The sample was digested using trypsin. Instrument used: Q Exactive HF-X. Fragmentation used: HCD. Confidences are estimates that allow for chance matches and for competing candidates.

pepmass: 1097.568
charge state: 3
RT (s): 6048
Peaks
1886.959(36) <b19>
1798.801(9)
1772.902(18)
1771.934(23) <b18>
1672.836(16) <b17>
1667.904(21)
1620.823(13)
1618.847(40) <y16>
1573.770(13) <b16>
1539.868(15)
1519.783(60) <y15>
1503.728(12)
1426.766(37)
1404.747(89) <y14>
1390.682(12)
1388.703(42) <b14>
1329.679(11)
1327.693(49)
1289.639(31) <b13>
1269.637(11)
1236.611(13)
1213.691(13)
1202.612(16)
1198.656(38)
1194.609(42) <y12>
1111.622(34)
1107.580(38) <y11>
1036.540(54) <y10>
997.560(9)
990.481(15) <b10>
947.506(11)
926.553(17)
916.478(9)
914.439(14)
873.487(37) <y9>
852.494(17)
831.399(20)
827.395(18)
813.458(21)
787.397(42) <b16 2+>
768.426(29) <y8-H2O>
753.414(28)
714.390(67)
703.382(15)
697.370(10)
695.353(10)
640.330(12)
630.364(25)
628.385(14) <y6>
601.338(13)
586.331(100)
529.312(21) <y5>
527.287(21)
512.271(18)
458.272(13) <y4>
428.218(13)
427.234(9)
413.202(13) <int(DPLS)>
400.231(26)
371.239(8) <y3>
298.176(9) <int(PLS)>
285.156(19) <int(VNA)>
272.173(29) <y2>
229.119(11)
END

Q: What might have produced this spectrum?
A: SVSSSLSDARDALVNAVVDPLSAYSSAVASVPR (secure)

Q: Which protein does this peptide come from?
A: SEC24 homolog B, COPII coat complex component (Sec24b, Q80ZX0), residues 1013 to 1045.

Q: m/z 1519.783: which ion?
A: Assignment for m/z 1519.783: y15, i.e. the last 15 residues (DPLSAYSSAVASVPR), charge 1+.

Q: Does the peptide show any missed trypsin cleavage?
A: 1 altogether: after R10.